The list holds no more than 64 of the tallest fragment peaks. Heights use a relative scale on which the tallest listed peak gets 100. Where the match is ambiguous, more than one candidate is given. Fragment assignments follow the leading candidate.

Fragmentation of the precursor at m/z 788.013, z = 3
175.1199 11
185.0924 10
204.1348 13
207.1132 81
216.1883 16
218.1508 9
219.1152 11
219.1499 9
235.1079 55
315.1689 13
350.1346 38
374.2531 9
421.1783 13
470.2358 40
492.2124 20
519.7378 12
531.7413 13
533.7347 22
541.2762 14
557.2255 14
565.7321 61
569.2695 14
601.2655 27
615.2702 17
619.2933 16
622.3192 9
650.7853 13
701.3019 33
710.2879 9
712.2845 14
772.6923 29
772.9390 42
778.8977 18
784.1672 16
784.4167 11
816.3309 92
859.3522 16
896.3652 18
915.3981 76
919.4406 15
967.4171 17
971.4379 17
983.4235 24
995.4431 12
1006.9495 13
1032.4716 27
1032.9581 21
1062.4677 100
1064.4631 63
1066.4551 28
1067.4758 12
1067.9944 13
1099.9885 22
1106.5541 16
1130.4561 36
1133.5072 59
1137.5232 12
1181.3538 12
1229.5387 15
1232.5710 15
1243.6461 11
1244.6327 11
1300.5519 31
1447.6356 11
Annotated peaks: 204.1348: y2 +GK, 470.2358: y4 +HE, 541.2762: y5 +A, 701.3019: y6 +C(+57.02), 816.3309: y7 +D, 915.3981: y8 +V, 1062.4677: y9 +F, 531.7413: y9^2+, 1133.5072: y10 +A, 1232.5710: y11 +V, 971.4379: y16^2+, 1006.9495: y17^2+ +A, 1064.4631: y18^2+ +D, 1099.9885: y19^2+ +A, 235.1079: b2 +YA, 350.1346: b3 +D, 421.1783: b4 +A, 983.4235: b8, 492.2124: b8^2+, 1130.4561: b9 +M(+15.99), 565.7321: b9^2+, 1229.5387: b10 +V, 615.2702: b10^2+, 1300.5519: b11 +A, 650.7853: b11^2+, 1447.6356: b12 +F, 315.1689: y3-18, 1032.4716: y18-64^2+, 1066.4551: b9-64, 557.2255: b9-17^2+, 207.1132: a2
Top hit: YADAYRNEM(+15.99)VAFVDC(+57.02)AHEGK (0.99)
Mods: oxidation on M9 and carbamidomethylation on C15 | Formula: C101H148N28O34S2 | Calculated monoisotopic mass: 2361.0154 Da | Explained intensity: 68% | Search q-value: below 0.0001 | Measured neutral mass: 2361.017 Da | Order taken from the database: Y5-E8, H17-E18, G19-K20

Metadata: The biological source of the sample is Ectocarpus siliculosus. Experimental condition: strain: Ec32; material: histones from isolated nuclei; extract: acid-extracted histones, SDS-PAGE gel band, protease digest. Digest: trypsin. The measurements used Q Exactive HF-X as the mass spectrometer and HCD for fragmentation.